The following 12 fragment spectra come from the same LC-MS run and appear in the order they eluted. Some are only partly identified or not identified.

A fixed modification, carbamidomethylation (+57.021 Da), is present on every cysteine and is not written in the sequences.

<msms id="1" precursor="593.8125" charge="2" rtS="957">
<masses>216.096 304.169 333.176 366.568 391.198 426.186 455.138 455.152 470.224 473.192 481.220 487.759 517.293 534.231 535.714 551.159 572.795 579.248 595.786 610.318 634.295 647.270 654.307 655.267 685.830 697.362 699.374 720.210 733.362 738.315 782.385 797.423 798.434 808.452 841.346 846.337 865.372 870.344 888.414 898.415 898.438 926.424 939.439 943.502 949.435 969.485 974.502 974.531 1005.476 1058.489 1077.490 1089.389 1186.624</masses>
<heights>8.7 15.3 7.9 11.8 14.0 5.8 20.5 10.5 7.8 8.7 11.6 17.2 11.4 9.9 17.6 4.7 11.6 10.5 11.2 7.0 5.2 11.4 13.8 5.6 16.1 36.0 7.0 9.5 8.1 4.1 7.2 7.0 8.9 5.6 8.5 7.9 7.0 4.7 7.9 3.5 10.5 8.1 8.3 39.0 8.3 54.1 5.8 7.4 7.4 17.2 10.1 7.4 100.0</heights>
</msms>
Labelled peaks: y3+ (333.176); b3+ (391.198); y6+ (697.362); b6-H2O+ (699.374); y8+ (943.502); b8+ (969.485); prec+ (1186.624)
Sequences that fit:
1. DKFVLNHN[+0.9840]AK 90%
Error: -3.2 ppm
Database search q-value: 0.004

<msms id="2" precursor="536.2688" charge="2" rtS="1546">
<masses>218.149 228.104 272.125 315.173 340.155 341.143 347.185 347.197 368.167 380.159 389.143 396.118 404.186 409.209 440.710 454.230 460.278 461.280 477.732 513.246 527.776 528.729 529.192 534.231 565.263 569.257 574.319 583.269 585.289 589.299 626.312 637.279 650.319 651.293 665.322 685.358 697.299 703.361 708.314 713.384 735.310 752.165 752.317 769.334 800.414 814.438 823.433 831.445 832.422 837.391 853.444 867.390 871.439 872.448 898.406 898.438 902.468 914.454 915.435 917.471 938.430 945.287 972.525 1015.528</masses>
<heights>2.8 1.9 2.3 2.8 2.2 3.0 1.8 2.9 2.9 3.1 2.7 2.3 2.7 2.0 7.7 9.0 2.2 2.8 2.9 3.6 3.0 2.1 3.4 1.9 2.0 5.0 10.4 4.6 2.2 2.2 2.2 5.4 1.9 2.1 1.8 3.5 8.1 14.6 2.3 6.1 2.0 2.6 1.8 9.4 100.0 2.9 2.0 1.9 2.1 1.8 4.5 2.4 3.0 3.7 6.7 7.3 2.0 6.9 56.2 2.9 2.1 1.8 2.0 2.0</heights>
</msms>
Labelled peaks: y2+ (218.149); b3+ (272.125); internal PEN (341.143); y3+ (347.197); internal PENL (454.230); y4+ (460.278); y5+ (574.319); internal PENLE (583.269); y6-H2O+ (685.358); y6+ (703.361); b7-NH3+ (708.314); y7+ (800.414); y8-NH3+ (898.406); y8+ (915.435)
Sequences that fit:
1. GVN[+0.9840]PENLEAK 98%
Error: -1.3 ppm
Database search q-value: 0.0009

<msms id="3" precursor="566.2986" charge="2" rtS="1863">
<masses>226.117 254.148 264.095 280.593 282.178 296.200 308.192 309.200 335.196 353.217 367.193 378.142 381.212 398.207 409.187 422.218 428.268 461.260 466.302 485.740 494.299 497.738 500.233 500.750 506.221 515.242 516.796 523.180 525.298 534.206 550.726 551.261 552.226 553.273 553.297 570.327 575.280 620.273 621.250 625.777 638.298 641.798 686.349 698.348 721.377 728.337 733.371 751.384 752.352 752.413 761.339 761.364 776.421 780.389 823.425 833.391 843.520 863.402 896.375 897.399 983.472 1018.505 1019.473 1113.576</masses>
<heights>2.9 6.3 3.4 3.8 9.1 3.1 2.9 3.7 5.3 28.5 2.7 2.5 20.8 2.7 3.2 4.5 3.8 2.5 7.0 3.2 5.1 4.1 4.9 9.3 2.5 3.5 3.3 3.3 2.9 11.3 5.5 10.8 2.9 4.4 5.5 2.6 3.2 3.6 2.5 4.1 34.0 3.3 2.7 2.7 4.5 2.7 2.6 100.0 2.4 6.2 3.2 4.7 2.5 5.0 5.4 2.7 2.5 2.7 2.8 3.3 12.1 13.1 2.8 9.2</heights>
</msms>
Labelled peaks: a3+ (282.178); y3+ (335.196); a4+ (353.217); y7-H2O++ (367.193); b4+ (381.212); y4+ (422.218); a5+ (466.302); b5+ (494.299); y10-H2O++ (500.750); y5+ (551.261); y6+ (638.298); y7-H2O+ (733.371); y7+ (751.384); b8-NH3+ (780.389); y10+ (1018.505)
Sequences that fit:
1. IN[-17.0265]VALSESTSK 70%

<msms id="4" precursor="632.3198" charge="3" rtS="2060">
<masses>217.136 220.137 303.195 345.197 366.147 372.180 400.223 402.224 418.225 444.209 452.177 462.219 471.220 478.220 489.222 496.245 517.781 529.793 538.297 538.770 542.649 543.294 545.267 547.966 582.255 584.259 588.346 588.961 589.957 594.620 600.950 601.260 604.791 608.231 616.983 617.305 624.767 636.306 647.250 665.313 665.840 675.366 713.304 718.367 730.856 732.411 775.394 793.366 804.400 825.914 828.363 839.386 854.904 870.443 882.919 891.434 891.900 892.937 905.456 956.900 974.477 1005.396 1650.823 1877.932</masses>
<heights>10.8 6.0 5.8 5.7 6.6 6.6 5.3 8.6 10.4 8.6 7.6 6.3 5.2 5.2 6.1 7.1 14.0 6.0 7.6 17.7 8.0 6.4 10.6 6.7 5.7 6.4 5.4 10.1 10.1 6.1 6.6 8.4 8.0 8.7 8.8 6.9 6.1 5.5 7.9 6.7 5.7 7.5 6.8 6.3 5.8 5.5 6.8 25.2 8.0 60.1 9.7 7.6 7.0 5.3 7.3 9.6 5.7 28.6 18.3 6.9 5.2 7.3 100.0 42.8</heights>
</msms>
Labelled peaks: a2+ (217.136); y4-H2O+ (400.223); y4+ (418.225); b10-H2O++ (543.294); y13-H2O++ (665.840); y14++ (718.367); b14-NH3++ (730.856); y15++ (775.394); y16++ (825.914); y17-NH3++ (882.919); y17++ (891.434); y9+ (905.456); y16+ (1650.823)
Sequences that fit:
1. IMTNSSVEKIDTTGN[+0.9840]GVK 80%

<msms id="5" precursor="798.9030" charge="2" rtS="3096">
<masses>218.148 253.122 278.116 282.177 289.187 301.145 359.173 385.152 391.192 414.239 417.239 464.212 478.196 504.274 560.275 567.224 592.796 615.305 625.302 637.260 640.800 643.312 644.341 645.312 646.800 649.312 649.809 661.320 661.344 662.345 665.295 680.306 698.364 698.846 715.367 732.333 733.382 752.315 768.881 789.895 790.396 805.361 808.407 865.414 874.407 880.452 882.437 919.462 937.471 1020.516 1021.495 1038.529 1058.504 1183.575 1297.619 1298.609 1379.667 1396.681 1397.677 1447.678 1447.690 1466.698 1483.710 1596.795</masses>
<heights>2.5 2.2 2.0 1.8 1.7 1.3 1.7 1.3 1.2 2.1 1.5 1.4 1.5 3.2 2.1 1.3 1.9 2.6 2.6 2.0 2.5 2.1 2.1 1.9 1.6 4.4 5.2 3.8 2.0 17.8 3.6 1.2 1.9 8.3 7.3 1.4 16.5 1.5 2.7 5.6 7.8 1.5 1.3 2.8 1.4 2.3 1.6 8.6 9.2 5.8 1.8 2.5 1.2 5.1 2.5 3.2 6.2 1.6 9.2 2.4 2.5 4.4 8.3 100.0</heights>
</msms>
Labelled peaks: y2+ (218.148); internal NY (278.116); b3-H2O+ (282.177); y3+ (289.187); internal T[-18.0106]GFA (359.173); b4+ (414.239); internal SVNY (464.212); y5+ (504.274); b5-NH3+ (560.275); y13-NH3++ (640.800); b6-NH3+ (643.312); y7-H2O+ (644.341); y7-NH3+ (645.312); y13++ (649.312); y13++ M+1 (649.809); y7+ (662.345); y14++ (698.846); y8-H2O+ (715.367); y8+ (733.382); prec-H2O++ (789.895); prec-NH3++ (790.396); y9+ (880.452); y10-H2O+ (919.462); y10+ (937.471); y11+ (1020.516); y12+ (1183.575); y13+ (1297.619); b14+ (1379.667); y14+ (1396.681); y15-NH3+ (1466.698); y15+ (1483.710); prec+ (1596.795)
Sequences that fit:
1. ISVNYT[-18.0106]GFAGTSQAAK 85%
Error: -1.8 ppm
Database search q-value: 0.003

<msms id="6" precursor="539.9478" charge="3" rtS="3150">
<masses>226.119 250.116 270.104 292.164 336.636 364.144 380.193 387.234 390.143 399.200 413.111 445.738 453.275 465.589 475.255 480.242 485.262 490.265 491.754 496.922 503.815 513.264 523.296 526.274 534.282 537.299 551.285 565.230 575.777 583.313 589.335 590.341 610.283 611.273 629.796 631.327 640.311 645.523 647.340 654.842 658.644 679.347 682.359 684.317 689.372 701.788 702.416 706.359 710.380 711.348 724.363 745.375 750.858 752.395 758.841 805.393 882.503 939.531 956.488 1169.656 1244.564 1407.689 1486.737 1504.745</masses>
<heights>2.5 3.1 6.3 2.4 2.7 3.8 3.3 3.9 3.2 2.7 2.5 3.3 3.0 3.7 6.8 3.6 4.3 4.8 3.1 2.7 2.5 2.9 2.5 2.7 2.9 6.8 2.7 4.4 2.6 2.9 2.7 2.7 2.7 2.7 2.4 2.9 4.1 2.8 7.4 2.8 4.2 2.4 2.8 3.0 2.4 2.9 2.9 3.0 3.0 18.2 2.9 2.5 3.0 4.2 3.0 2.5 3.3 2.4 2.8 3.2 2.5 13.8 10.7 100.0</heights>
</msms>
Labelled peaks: y2-H2O+ (292.164); b9-NH3++ (445.738); b5+ (480.242); y8++ (513.264); prec-NH3+++ (534.282); internal PN[+0.9840]GPIA (551.285); b7-NH3+ (647.340); b12++ (654.842); y5+ (711.348); y12+ (1407.689); y13-H2O+ (1486.737); y13+ (1504.745)
Sequences that fit:
1. IPN[+0.9840]GPIADKWTNYK 30%

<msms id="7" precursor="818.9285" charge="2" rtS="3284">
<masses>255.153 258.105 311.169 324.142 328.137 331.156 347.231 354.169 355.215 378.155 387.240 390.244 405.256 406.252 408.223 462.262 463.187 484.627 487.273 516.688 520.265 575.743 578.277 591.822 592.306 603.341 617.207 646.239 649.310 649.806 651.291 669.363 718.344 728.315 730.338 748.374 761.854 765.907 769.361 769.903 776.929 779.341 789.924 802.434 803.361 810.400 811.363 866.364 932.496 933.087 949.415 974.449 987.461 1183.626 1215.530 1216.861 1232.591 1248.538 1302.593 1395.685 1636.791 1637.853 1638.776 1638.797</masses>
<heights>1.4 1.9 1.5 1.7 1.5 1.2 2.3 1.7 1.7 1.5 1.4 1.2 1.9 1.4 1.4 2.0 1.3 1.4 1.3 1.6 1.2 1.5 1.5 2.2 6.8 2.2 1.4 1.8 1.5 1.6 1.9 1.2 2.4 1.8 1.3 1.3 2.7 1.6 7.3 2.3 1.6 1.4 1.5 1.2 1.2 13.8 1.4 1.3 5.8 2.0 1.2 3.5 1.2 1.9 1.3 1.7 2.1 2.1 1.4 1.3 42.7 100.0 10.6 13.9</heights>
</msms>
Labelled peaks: no ion series assigned
Sequences that fit: not identified

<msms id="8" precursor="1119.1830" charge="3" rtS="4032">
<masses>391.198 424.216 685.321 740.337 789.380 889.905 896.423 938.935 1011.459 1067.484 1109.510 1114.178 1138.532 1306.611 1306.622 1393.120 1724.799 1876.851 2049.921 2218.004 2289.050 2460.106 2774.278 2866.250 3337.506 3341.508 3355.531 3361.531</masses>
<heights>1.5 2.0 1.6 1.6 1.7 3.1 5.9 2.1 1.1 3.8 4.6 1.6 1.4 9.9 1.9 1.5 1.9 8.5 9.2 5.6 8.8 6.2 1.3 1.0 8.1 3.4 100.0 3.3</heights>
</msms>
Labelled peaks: b3+ (391.198); y4+ (424.216); y6+ (685.321); y16++ (789.380); b14++ (889.905); y8+ (896.423); y10+ (1067.484); b19++ (1109.510); y11+ (1138.532); y13+ (1306.622); b25++ (1393.120); y17+ (1724.799); b17+ (2049.921); b19+ (2218.004); b20+ (2289.050); b22+ (2460.106); y26+ (2866.250); prec+ (3355.531)
Sequences that fit:
1. LNYVNQNYKDYSQ[+0.9840]FVGDPAAGNPNNFYGGK 35%
2. LNYVN[+0.9840]QNYKDYSQFVGDPAAGNPNNFYGGK 20%
3. LNYVNQN[+0.9840]YKDYSQFVGDPAAGNPNNFYGGK 15%
4. LNYVNQ[+0.9840]NYKDYSQFVGDPAAGNPNNFYGGK 10%
Too few site-determining ions to place the modification firmly.

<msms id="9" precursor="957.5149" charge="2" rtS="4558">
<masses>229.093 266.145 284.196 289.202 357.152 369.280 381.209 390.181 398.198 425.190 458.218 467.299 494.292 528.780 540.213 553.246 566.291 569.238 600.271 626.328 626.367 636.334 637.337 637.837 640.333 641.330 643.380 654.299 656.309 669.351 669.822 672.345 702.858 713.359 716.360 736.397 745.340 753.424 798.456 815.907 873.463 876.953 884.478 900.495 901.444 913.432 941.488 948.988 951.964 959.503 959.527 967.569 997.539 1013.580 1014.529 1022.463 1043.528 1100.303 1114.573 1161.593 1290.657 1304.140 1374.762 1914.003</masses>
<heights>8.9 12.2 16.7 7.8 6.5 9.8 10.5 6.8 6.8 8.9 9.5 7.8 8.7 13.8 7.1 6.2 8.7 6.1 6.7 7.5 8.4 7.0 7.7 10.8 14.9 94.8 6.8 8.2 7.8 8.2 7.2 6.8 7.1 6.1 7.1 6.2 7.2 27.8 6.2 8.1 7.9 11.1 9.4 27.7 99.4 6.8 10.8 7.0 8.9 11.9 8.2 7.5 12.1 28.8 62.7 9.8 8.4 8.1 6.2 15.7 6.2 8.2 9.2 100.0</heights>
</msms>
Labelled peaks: no ion series assigned
Sequences that fit: not identified

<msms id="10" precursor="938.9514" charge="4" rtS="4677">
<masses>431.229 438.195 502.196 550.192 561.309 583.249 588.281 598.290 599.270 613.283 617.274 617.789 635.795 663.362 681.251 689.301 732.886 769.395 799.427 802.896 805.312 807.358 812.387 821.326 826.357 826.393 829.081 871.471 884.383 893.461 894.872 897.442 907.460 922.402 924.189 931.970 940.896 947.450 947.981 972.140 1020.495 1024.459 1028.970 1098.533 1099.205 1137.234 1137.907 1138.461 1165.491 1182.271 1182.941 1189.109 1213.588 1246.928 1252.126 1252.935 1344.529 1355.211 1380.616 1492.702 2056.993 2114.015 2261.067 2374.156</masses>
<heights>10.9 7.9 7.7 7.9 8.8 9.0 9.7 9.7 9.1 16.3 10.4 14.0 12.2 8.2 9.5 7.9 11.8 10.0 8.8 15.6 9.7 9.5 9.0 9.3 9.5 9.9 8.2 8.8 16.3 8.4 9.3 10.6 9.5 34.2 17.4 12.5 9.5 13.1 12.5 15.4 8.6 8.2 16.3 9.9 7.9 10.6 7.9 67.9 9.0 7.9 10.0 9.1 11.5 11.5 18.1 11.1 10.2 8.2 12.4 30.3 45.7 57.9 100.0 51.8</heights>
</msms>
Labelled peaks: y16+++ (598.290); b7+ (807.358); y8-NH3+ (871.471); b8+ (922.402); y17++ (947.450); y18-NH3++ (1020.495); y29+++ (1099.205); b10+ (1138.461); b13+ (1492.702); y18+ (2056.993); y19+ (2114.015); y20+ (2261.067); y21+ (2374.156)
Sequences that fit:
1. PVFNEYGDTDIQIFGYTDNTGKPEYNLTLSGQR 80%

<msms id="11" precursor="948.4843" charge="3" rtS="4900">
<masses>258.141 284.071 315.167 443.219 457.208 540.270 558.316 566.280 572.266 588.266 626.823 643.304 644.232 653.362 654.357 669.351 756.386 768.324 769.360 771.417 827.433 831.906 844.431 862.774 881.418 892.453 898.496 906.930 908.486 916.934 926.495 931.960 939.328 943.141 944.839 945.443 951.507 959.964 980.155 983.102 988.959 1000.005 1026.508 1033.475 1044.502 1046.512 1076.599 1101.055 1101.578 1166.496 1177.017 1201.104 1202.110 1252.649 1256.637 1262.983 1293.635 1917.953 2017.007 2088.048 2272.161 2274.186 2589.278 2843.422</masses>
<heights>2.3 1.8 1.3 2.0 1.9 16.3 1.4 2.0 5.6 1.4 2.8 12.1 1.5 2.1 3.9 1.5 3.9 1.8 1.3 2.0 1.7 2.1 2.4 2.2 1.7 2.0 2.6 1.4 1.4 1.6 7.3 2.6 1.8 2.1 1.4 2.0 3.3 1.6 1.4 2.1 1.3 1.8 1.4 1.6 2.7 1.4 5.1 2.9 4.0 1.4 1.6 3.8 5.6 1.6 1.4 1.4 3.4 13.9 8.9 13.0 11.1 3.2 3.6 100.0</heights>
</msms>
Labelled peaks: b3+ (258.141); b4+ (315.167); b5+ (443.219); y4+ (540.270); y9++ (566.280); b6+ (572.266); b7+ (643.304); y5+ (653.362); b8+ (756.386); b9+ (827.433); y15++ (881.418); a10+ (898.496); b10-H2O+ (908.486); b10+ (926.495); y18-H2O++ (1000.005); y8-H2O+ (1026.508); y20++ (1101.055); y22++ (1201.104); b14-H2O+ (1252.649); y23-NH3++ (1256.637); y24++ (1293.635); y17+ (1917.953); y18+ (2017.007); y19+ (2088.048); y21+ (2272.161); prec+ (2843.422)
Sequences that fit:
1. SGIGQEAIAVGVTSVLDDSEYVLPMHR 90%
Error: +4.9 ppm
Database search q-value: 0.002

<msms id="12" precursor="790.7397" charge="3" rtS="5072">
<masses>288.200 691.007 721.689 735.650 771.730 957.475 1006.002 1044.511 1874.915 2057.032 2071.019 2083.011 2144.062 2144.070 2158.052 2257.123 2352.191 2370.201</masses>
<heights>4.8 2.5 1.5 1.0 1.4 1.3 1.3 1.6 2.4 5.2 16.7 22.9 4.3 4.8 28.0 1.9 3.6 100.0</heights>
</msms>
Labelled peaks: no ion series assigned
Sequences that fit: no confident match

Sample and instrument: The sample is from Flavobacterium johnsoniae. Conditions of this sample: medium: CYE medium. Peptides were produced with trypsin as the protease. Instrument | timsTOF Pro.